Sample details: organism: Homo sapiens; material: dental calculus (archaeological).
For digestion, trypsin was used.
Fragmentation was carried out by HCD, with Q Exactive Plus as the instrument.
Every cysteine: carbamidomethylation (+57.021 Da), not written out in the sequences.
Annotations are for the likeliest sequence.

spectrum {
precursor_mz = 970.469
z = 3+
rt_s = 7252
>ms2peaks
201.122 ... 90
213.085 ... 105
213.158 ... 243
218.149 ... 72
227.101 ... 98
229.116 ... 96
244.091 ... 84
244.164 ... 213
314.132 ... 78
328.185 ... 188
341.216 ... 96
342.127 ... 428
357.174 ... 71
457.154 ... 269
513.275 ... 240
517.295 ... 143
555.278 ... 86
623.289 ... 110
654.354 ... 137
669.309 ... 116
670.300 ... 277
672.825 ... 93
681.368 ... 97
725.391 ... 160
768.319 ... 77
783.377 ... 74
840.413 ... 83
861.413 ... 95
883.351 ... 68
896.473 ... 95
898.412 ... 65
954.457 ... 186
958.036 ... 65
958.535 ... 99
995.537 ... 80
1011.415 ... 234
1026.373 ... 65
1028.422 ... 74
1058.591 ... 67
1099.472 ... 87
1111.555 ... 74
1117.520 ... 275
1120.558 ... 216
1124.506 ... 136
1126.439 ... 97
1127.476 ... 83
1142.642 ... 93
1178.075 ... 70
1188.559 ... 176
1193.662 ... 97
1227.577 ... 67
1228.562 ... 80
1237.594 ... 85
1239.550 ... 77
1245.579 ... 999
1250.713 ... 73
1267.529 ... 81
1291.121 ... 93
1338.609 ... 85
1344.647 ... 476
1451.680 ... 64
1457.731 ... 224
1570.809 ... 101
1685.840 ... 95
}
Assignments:
201.122,y2-NH3+
213.085,DP internal
213.158,b2+
218.149,y2+
227.101,PE internal
229.116,ID internal
244.091,QD internal
314.132,PDT internal
328.185,b3+
341.216,LVGA internal
342.127,DPE internal
357.174,LQD internal
457.154,DPED internal
517.295,y5+
555.278,PDTLQ internal
623.289,y12++
654.354,y6+
669.309,b6+
670.300,PDTLQD internal
672.825,y13++
725.391,y7+
840.413,y8+
954.457,y9+
1111.555,y21-H2O++
1117.520,y10+
1120.558,y21++
1178.075,y22++
1188.559,y11+
1227.577,y12-H2O+
1228.562,y12-NH3+
1245.579,y12+
1291.121,y24++
1338.609,b12+
1344.647,y13+
1451.680,b13+
1457.731,y14+
1570.809,y15+
1685.840,y16+
Candidates:
* VIDPEDPDTLQDLLVGAYNDAHGQ(+0.98)LAK isolated at M+1 90%
Cleavages seen: 17 of 26
Neutral mass: 2908.385 Da (M+1 peak)